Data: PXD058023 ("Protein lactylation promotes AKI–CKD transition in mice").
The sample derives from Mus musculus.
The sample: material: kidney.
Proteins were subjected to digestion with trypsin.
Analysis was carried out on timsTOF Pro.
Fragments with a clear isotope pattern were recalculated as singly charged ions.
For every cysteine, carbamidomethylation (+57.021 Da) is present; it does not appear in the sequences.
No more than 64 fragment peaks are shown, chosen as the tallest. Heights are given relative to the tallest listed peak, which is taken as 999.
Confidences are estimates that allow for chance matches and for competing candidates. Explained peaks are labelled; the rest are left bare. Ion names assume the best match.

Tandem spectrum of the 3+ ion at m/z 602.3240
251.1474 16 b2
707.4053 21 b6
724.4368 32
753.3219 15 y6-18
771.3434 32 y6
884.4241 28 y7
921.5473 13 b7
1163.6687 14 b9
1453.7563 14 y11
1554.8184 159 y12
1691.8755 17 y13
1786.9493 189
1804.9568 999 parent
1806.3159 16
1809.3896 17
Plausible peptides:
1. IHTLELK(hib)LEESHNR, 90%
Monoisotopic mass: 1803.9479 Da
Intensity explained: 84%
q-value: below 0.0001
Neutral mass: 1803.950 Da